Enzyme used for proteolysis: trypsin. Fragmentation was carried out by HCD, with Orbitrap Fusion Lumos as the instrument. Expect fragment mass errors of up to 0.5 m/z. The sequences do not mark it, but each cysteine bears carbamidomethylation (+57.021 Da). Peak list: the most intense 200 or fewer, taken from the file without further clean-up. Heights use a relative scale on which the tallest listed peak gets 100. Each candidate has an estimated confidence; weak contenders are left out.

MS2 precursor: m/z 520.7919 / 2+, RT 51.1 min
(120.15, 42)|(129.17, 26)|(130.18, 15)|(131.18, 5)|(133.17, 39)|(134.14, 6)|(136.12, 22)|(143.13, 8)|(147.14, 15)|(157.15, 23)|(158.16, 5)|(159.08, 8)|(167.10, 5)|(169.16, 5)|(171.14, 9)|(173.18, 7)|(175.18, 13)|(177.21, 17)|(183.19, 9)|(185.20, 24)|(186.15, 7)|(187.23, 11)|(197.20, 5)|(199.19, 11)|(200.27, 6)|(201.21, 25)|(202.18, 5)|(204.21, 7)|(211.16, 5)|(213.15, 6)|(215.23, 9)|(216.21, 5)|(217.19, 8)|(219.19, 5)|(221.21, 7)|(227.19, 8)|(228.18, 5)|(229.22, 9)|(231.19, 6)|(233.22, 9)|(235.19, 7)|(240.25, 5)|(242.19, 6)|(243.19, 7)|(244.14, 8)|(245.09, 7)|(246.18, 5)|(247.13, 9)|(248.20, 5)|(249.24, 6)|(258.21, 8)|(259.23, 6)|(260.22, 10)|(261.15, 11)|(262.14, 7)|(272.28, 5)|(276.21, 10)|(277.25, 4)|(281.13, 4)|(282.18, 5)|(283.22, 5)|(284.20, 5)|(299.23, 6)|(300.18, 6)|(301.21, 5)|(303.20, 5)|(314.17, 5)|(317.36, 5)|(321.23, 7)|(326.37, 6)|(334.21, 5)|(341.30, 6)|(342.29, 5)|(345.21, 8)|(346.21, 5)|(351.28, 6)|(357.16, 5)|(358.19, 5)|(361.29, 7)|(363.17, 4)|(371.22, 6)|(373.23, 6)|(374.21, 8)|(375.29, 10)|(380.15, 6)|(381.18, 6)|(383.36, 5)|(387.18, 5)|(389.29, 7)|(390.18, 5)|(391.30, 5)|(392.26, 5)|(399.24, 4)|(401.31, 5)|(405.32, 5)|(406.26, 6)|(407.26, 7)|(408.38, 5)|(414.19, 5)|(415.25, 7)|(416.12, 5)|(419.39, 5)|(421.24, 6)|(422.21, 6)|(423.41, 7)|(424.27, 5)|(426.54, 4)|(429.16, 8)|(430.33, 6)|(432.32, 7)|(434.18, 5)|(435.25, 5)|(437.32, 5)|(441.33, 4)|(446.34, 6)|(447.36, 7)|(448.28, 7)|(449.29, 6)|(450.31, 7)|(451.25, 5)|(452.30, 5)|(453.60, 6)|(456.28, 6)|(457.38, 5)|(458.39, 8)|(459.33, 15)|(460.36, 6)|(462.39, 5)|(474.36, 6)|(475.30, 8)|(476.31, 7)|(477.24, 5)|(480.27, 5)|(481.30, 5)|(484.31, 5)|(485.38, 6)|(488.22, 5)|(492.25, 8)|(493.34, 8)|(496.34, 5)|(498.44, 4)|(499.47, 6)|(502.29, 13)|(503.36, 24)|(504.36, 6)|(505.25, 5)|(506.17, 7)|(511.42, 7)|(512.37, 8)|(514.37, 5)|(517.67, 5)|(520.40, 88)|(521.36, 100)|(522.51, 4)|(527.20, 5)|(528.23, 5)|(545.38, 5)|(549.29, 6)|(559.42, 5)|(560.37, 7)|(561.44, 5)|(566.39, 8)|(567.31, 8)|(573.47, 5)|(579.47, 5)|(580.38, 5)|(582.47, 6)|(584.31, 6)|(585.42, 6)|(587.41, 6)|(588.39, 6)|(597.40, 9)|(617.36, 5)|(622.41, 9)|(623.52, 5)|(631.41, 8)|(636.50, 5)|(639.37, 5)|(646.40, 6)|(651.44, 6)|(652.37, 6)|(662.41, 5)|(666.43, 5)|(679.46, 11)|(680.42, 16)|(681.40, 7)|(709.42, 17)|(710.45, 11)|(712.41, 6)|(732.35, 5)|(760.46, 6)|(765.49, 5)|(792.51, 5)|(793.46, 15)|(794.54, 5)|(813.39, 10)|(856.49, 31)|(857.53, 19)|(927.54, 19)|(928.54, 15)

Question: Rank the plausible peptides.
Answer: IAFSFNTLK, probability 99%

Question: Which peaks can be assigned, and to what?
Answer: 147.14 y1 | 260.22 y2 | 361.29 y3 | 475.30 y4 | 622.41 y5 | 709.42 y6 | 856.49 y7 | 927.54 y8 | 185.20 b2 | 566.39 b5 | 680.42 b6 | 129.17 y1-H2O | 314.17 b3-H2O | 662.41 b6-H2O | 157.15 a2 | 120.15 imm F | 681.40 b6 M+1 | 710.45 y6 M+1 | 857.53 y7 M+1

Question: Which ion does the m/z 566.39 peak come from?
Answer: m/z 566.39 corresponds to b5, i.e. the first 5 residues (IAFSF), charge 1+.

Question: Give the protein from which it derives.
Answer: Uncharacterized protein (A0A913YK56), residues 5248 to 5256.

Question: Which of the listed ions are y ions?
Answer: y1, y2, y3, y4, y5, y6, y7 and y8.